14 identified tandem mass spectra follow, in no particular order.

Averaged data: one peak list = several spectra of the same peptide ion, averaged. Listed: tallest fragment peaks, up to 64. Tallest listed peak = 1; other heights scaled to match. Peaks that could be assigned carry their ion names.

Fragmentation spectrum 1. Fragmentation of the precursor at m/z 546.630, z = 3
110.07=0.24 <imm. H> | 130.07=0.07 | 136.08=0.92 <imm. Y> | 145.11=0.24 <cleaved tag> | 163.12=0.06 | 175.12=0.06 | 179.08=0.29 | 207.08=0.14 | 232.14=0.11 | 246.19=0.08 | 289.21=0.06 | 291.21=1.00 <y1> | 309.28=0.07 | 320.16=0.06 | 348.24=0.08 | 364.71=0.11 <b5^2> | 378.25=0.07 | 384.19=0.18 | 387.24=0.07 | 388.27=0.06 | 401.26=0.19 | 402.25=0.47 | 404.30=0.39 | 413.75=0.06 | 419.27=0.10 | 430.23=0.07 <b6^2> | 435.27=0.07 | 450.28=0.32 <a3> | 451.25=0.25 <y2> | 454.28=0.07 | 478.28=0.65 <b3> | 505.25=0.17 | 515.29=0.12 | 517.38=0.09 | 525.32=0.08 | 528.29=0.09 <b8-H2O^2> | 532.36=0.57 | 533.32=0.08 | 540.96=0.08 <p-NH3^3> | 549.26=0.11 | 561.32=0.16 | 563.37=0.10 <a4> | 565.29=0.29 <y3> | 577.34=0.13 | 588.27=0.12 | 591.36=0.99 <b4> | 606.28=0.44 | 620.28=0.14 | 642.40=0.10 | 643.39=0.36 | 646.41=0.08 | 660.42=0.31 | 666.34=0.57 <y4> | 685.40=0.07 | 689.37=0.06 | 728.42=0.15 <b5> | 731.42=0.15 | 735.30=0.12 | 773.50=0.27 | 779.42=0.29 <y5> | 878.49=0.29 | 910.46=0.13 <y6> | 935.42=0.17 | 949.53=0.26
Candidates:
- (+144.10)-YGIIHMLTNC(+57.02)K(+144.10) - confident, 99%
Calculated monoisotopic mass: 1636.8673 Da
Bonds covered: 8 of 10
Order taken from the database: Y1-I3

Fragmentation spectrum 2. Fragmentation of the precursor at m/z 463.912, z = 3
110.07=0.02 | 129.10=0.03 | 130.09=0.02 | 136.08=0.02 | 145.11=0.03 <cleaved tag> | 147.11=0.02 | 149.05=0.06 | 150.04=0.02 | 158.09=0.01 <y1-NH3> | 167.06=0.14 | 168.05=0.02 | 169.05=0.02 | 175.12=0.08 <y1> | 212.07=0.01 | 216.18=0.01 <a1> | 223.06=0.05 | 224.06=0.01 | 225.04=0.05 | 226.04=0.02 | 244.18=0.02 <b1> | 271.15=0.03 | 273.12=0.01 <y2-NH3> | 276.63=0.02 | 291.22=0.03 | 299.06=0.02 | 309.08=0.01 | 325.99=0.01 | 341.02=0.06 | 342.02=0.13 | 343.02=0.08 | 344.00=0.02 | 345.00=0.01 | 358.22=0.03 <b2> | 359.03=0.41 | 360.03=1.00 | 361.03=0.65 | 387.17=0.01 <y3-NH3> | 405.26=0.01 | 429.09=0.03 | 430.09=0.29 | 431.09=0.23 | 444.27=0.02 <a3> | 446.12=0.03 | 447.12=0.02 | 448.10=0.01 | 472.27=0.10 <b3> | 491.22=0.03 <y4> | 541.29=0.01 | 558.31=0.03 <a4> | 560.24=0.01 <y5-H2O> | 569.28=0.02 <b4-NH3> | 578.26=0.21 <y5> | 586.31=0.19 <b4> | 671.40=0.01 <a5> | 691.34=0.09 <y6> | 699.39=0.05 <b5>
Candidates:
- (+144.10)-VNNNLISSNDR - confident, 99%
Calculated monoisotopic mass: 1388.7130 Da
Bonds covered: 8 of 10
Order taken from the database: S8-D10

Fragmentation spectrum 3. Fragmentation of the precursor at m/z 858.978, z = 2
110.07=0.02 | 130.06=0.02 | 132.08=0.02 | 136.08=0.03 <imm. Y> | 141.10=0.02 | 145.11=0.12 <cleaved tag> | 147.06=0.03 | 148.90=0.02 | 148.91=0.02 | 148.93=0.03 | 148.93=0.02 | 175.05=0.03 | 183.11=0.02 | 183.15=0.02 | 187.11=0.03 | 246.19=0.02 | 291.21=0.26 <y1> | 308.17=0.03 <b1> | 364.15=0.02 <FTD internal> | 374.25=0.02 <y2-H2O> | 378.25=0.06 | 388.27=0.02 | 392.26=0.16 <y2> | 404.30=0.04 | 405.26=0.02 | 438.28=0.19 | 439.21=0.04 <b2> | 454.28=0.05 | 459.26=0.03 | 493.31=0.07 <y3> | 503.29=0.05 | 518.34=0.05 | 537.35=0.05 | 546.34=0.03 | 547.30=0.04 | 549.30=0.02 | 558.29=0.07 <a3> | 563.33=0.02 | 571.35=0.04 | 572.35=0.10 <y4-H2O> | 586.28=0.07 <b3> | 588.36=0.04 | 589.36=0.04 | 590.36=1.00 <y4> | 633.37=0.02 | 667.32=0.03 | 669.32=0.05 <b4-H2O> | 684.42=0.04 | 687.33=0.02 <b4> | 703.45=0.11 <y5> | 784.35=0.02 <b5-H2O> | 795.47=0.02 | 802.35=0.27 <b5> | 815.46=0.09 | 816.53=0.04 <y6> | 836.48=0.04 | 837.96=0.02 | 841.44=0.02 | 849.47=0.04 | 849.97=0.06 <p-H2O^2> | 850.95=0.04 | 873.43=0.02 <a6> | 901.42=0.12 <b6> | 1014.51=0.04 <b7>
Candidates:
- (+144.10)-YMFTDVLIPTTK(+144.10) - confident, 99%
Calculated monoisotopic mass: 1715.9412 Da
Bonds covered: 11 of 11
Order taken from the database: none

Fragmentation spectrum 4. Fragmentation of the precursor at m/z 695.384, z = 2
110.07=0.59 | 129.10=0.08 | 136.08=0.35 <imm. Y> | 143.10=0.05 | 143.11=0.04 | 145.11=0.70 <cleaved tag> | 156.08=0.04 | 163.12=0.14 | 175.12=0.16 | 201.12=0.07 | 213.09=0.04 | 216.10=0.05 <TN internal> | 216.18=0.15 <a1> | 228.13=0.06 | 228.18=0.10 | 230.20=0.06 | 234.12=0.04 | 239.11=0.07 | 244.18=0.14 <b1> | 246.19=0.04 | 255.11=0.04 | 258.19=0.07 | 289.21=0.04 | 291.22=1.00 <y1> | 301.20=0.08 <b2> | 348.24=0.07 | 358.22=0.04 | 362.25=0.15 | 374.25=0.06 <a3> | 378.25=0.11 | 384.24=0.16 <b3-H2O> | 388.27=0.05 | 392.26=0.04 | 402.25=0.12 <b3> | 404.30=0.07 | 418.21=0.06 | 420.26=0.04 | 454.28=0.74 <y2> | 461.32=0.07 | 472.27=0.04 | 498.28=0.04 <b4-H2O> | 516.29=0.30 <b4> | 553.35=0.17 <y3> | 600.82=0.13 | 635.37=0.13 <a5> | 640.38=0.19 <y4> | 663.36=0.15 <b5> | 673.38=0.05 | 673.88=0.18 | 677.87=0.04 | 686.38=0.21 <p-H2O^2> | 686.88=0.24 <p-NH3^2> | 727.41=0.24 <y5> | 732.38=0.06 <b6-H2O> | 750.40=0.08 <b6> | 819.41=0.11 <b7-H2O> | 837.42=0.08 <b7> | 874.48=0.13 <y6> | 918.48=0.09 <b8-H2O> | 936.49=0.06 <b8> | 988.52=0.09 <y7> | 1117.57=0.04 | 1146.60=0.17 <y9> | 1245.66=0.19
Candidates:
- (+144.10)-VGTNFSSVYK(+144.10) - confident, 99%
Calculated monoisotopic mass: 1388.7544 Da
Bonds covered: 9 of 9
Order taken from the database: none

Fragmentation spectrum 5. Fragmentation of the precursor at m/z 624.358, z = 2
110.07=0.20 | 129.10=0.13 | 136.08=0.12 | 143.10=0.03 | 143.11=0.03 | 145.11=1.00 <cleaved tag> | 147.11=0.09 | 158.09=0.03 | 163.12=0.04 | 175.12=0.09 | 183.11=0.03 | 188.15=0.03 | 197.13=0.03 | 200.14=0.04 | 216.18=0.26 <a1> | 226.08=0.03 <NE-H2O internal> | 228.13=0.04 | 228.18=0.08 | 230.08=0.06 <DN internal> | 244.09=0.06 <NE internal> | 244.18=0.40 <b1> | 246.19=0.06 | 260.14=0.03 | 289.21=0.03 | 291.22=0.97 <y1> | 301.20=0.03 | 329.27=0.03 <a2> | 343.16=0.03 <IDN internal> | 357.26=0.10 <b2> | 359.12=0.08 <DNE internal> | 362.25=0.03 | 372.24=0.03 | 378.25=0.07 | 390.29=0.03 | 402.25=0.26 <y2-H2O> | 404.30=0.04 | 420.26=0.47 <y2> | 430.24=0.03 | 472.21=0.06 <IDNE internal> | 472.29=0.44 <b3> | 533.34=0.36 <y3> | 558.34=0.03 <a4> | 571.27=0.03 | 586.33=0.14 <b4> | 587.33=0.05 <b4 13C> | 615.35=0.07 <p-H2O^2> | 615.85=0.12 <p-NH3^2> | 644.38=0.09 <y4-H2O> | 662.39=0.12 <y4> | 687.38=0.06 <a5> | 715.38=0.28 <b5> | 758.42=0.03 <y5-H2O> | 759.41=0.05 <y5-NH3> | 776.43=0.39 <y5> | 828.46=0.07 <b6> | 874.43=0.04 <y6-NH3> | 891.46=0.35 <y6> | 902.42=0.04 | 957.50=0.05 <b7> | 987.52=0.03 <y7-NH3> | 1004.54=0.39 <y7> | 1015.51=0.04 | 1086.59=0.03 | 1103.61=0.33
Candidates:
- (+144.10)-VIDNEIEK(+144.10) - confident, 99%
Calculated monoisotopic mass: 1246.7013 Da
Bonds covered: 7 of 7
Order taken from the database: none

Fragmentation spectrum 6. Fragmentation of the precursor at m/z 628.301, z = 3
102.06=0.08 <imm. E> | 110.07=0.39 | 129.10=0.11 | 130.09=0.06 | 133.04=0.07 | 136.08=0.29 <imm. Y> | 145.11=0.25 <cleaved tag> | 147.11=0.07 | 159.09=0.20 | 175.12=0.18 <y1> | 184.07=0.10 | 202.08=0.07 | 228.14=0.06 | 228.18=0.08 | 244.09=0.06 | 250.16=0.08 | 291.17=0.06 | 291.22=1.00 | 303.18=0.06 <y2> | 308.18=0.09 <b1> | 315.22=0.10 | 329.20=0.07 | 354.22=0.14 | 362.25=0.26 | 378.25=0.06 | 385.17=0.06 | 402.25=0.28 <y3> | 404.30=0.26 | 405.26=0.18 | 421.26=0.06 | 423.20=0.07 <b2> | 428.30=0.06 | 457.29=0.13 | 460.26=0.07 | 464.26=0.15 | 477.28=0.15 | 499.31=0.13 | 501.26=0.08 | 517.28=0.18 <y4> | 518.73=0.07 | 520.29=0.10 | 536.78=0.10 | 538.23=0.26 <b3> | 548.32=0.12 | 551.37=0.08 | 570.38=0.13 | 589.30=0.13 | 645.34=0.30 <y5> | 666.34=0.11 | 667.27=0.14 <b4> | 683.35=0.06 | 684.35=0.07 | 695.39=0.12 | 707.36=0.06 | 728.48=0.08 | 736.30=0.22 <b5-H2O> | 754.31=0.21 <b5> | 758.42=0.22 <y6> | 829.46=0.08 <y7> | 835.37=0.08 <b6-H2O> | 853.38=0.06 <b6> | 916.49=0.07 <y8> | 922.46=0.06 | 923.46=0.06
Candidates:
- (+144.10)-YDDESVNSAIQDVQR - confident, 99%
Calculated monoisotopic mass: 1881.8826 Da
Bonds covered: 14 of 14
Order taken from the database: none

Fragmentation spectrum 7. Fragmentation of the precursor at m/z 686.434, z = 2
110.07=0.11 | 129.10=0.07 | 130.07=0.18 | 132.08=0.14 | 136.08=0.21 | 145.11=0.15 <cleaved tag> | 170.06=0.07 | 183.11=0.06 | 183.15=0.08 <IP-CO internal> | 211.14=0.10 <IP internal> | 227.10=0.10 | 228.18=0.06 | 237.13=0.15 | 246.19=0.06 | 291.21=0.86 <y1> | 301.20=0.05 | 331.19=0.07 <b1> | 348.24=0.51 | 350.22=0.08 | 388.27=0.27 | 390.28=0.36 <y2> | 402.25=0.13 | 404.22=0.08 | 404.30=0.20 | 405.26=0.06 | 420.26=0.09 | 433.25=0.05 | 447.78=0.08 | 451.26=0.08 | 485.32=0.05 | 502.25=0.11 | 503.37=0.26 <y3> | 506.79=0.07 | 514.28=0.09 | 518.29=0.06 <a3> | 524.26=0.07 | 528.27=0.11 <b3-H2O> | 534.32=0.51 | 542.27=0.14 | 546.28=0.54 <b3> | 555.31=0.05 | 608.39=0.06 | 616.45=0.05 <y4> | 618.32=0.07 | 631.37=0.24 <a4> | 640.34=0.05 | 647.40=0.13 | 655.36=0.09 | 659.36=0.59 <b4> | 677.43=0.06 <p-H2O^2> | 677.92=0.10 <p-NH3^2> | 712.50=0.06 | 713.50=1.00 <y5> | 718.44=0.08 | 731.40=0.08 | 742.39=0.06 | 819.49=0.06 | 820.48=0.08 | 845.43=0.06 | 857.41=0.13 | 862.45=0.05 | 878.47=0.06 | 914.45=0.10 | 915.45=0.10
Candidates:
- (+144.10)-WTNIPLLVK(+144.10) - confident, 99%
Calculated monoisotopic mass: 1370.8529 Da
Bonds covered: 7 of 8
Order taken from the database: T2-N3

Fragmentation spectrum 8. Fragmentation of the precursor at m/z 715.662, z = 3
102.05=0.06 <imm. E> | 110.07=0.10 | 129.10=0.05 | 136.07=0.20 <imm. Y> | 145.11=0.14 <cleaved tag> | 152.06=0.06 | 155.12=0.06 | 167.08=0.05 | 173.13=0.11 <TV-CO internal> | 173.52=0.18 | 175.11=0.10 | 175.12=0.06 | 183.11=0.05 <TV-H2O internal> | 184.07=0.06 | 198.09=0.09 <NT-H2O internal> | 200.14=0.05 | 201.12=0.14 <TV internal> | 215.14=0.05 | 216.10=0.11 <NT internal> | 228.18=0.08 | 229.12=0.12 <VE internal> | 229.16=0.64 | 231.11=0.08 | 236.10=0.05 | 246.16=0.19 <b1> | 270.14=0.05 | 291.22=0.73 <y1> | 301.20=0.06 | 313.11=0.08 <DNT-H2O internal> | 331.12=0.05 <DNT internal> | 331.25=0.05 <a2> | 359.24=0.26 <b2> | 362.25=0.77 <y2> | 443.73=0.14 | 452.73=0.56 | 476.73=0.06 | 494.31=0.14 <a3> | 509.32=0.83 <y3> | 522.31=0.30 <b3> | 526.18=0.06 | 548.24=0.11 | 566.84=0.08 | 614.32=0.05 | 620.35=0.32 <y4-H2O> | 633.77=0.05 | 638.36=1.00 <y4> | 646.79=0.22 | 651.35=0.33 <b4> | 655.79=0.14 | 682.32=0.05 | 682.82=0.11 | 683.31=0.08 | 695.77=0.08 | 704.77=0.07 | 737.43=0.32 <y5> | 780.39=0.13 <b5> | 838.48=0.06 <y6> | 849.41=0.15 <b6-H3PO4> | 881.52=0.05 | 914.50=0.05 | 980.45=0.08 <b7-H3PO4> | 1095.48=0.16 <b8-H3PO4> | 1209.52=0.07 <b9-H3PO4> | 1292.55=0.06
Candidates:
- (+144.10)-TIYEES(+79.97)MDNTVEFAK(+144.10) - confident, 99%
Calculated monoisotopic mass: 2143.9628 Da
Bonds covered: 11 of 14
Order taken from the database: S6-N9

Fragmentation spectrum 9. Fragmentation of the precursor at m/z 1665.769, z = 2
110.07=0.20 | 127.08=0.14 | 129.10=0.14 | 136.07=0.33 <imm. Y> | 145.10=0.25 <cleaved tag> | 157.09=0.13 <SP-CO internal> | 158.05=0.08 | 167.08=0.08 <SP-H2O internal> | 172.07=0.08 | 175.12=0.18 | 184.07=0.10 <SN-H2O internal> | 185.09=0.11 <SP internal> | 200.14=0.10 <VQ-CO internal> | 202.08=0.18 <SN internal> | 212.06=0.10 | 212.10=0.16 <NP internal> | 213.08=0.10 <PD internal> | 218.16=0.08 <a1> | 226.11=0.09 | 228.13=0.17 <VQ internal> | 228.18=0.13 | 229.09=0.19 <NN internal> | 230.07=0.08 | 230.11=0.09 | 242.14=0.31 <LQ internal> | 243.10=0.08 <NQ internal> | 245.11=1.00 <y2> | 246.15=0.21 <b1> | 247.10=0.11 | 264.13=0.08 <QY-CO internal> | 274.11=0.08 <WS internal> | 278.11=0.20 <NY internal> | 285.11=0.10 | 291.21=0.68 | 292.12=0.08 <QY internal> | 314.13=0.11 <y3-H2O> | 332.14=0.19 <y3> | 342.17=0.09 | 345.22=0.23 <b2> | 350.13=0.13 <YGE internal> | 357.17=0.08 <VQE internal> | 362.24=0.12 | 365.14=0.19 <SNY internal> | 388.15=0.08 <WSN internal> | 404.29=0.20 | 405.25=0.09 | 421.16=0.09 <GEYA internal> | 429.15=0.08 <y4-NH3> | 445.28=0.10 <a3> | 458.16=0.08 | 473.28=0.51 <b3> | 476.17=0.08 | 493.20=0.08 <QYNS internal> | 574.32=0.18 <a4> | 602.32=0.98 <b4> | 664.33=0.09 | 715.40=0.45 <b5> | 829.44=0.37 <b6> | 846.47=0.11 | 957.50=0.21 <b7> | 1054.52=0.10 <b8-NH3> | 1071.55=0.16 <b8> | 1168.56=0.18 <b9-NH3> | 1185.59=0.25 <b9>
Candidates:
- (+144.10)-TVQELNQNNPDWSNYGEYAILQYNSPE - fairly confident, 90%
Calculated monoisotopic mass: 3329.5235 Da
Bonds covered: 11 of 26
Order taken from the database: P10-N24, P26-E27

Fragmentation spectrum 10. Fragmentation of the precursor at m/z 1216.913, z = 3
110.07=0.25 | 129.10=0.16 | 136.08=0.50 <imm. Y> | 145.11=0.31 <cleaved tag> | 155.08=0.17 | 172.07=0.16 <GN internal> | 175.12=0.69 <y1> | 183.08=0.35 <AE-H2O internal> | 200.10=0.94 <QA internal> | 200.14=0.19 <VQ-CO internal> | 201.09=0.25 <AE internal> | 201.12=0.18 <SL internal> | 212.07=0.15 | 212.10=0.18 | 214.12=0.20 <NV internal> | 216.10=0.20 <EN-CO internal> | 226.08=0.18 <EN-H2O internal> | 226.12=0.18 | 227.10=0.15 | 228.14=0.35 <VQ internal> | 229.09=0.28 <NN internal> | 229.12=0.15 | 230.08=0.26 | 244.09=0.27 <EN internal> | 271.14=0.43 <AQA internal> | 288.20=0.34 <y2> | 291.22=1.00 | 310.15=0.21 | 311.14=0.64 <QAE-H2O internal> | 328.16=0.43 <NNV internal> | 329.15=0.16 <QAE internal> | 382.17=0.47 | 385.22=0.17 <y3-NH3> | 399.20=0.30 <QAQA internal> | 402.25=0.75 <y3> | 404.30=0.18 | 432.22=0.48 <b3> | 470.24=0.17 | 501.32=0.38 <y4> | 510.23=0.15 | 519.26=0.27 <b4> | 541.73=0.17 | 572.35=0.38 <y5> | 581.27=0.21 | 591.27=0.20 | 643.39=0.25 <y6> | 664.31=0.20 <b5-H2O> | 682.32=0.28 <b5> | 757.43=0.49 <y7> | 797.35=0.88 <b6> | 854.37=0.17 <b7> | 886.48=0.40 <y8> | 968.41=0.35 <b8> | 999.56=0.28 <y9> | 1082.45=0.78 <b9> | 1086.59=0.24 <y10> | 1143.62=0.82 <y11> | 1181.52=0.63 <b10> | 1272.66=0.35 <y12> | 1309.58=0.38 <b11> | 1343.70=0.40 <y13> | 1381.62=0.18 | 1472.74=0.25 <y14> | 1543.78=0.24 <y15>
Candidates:
- (+144.10)-TGESYDGNNVQAQAQAQAQAEAEGSLENAAVNLR - confident, 99%
Calculated monoisotopic mass: 3647.7170 Da
Bonds covered: 24 of 33
Order taken from the database: T1-E3, A12-Q19

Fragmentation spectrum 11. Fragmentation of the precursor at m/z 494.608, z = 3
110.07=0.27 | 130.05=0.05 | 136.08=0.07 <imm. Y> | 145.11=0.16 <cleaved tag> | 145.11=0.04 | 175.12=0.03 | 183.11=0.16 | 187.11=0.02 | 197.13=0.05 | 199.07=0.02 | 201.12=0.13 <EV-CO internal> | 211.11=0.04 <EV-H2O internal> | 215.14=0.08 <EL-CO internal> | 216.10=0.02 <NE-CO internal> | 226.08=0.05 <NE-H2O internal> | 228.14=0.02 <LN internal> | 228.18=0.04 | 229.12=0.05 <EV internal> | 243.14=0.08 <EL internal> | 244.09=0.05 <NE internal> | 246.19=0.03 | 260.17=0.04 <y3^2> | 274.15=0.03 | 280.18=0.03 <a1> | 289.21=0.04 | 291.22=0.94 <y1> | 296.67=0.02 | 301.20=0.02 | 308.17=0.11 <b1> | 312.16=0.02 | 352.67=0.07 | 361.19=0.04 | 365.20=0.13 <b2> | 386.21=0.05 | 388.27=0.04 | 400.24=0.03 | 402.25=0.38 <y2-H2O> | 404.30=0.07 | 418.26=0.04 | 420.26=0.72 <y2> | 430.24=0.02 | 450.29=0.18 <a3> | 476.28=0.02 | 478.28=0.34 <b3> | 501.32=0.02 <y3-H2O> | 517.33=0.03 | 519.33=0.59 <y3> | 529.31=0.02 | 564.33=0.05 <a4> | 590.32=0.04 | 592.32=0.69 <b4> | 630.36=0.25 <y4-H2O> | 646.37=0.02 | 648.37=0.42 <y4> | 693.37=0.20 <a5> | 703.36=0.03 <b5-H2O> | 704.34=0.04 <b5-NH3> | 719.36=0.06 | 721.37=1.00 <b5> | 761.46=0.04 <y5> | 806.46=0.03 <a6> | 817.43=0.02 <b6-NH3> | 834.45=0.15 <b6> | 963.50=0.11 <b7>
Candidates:
- (+144.10)-YGLNELEVEK(+144.10) - confident, 99%
Calculated monoisotopic mass: 1480.8017 Da
Bonds covered: 9 of 9
Order taken from the database: none

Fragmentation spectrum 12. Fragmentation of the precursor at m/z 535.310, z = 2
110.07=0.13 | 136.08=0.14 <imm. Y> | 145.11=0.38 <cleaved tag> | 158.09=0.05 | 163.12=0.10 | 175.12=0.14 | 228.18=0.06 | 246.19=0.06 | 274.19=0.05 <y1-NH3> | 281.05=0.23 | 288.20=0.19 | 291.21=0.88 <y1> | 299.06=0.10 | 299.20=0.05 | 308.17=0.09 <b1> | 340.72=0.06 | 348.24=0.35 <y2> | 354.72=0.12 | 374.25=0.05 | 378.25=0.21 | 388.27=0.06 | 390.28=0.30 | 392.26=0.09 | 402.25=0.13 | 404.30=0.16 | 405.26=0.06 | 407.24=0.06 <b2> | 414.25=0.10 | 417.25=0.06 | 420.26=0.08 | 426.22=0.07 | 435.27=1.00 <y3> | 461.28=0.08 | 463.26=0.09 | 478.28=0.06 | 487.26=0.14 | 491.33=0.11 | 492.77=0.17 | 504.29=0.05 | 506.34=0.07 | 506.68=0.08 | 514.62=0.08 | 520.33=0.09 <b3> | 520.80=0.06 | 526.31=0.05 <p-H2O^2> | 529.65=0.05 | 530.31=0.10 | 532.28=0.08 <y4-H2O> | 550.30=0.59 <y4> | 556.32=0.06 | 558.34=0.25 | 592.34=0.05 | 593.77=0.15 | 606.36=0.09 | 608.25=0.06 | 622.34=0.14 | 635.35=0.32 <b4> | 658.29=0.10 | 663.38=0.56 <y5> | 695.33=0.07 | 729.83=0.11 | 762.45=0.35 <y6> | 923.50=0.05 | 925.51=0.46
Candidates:
- (+144.10)-YVIDSGK(+144.10) - confident, 99%
Calculated monoisotopic mass: 1068.6059 Da
Bonds covered: 6 of 6
Order taken from the database: none

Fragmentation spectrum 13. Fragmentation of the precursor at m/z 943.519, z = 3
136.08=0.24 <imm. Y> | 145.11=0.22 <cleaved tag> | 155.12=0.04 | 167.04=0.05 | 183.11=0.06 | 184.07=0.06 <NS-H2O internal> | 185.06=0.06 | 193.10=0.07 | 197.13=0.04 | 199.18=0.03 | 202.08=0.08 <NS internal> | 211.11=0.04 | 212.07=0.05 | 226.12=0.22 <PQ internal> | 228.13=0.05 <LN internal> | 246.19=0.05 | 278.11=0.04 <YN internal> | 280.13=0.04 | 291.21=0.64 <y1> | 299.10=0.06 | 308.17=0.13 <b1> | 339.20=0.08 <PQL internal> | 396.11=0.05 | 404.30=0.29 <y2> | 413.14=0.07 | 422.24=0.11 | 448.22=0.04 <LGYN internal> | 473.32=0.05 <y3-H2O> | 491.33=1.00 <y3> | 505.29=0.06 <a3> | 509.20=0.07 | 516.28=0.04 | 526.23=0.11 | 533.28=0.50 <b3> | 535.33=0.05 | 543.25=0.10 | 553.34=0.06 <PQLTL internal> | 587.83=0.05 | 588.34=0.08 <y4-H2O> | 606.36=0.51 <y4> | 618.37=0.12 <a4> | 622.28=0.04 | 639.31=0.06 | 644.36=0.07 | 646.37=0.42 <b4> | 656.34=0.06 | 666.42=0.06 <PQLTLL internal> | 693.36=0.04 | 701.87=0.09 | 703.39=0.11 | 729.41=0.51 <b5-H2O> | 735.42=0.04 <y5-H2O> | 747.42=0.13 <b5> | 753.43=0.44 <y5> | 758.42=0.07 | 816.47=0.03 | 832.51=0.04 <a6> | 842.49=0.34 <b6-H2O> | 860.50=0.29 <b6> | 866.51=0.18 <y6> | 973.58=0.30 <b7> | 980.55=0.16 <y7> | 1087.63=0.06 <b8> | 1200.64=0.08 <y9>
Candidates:
- (+144.10)-YPQLTLLNSNNILGYNLFDSLK(+144.10) - confident, 99%
Calculated monoisotopic mass: 2827.5364 Da
Bonds covered: 15 of 21
Order taken from the database: P2-Q3, S9-L13, G14-Y15

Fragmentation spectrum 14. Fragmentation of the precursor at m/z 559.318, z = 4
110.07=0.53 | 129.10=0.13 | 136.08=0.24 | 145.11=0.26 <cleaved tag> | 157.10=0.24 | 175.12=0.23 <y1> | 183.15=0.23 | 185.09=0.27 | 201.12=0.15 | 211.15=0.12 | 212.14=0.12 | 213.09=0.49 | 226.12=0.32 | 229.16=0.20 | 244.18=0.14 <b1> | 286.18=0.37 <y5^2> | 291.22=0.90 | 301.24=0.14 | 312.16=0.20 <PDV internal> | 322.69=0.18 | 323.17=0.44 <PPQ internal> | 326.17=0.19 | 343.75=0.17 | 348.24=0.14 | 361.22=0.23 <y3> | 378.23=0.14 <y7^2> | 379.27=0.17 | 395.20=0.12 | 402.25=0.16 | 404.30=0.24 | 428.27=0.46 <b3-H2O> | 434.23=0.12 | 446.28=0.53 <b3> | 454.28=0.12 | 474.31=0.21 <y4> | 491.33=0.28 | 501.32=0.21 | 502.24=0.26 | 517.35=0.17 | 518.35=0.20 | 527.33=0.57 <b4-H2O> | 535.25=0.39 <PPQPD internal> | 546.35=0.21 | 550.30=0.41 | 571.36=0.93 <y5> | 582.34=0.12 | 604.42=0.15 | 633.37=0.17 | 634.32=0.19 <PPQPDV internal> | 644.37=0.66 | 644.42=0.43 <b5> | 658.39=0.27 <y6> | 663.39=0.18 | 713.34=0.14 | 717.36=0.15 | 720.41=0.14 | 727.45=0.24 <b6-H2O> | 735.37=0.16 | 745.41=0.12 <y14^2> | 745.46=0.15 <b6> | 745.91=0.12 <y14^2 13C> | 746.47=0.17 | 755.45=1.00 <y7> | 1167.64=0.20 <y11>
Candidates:
- (+144.10)-VTTVVTPPQPDVTPSPLSVR - confident, 99%
Calculated monoisotopic mass: 2233.2440 Da
Bonds covered: 11 of 19
Protein match: Merozoite surface protein 1 (MSP1, Q8I0U8)
Order taken from the database: P7-Q9, P10-T13, S18-V19

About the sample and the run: Organism(s): Plasmodium falciparum. For these spectra the fragmentation method was HCD.